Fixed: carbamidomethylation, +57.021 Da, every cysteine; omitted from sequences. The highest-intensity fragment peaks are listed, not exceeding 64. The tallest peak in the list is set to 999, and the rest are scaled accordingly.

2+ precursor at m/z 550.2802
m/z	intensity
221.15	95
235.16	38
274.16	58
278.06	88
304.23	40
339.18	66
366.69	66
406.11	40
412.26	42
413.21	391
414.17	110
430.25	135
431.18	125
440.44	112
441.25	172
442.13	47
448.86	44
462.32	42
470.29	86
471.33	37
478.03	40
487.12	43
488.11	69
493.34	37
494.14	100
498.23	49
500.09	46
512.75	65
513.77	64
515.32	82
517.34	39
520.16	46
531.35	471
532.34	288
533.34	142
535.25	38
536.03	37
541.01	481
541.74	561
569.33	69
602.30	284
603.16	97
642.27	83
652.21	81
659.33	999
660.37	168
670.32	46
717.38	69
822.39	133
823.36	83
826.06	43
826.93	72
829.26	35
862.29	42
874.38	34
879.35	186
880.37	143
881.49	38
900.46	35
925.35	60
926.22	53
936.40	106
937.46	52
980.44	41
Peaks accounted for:
659.33 y7
541.01 prec-18^2
531.35 y5
413.21 y4-17 or a4
602.30 y6
879.35 y9
441.25 b4
660.37 y7 13C
430.25 y4
822.39 y8
440.44 y9^2
936.40 y10
603.16 y6 13C
221.15 b2
278.06 b3
642.27 y7-17 or a7
823.36 y8 13C
652.21 b7-18
569.33 b6
925.35 b10
274.16 y2
937.46 y10 13C
498.23 b5
442.13 b4 13C
670.32 b7
412.26 y4-18
ID: YGGYGATGVVR
Probability correct: 99%
PTMs: none | Formula: C49H74N14O15 | Cleavages seen: 9 of 10 | Source protein: Uncharacterized protein (KP509_09G067800, A0A8T2U166) | Order not shown by the fragments: G8-V9

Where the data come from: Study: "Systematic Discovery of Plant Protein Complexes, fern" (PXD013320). Biological source: Ceratopteris richardii. Enzyme: trypsin. The data come from Orbitrap Fusion. Fragment masses are of low resolution, good to about 0.5 m/z.